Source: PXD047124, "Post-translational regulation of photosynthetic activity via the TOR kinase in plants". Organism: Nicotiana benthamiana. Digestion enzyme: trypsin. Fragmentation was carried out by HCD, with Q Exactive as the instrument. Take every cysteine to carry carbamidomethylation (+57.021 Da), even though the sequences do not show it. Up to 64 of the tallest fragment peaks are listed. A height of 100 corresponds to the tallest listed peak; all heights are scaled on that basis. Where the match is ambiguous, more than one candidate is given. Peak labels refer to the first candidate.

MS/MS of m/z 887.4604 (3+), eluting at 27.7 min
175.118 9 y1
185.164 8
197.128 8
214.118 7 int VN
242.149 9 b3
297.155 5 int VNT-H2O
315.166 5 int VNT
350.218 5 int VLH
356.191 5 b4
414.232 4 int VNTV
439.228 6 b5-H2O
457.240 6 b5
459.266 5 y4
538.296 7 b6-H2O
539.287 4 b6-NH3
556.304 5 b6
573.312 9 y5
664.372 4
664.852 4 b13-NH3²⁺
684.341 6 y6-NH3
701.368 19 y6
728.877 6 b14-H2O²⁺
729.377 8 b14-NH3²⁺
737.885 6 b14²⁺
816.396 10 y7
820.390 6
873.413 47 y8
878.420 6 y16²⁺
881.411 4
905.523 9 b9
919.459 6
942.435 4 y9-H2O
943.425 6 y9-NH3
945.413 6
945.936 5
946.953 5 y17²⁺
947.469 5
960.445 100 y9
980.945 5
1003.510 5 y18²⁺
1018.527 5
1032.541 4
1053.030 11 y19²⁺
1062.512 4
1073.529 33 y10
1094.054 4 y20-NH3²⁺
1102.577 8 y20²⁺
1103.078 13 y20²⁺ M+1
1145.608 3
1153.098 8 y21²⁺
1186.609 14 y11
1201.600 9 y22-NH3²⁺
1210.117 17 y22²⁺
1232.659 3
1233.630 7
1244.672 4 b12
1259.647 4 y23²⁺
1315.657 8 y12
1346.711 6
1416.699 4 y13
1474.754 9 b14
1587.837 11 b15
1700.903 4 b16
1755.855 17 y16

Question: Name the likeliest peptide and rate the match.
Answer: AAVNTVVLHPNQTELISGDQNGNIR
Assignment confidence: secure, 99%

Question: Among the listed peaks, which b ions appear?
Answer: b3, b4, b5, b6, b9, b12, b14, b15 and b16.

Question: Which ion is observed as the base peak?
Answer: The ion at m/z 960.445 is y9, corresponding to the last 9 residues (SGDQNGNIR), charge 1+.

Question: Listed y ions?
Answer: y1, y4, y5, y6, y7, y8, y9, y10, y11, y12, y13, y16, y17, y18, y19, y20, y21, y22 and y23.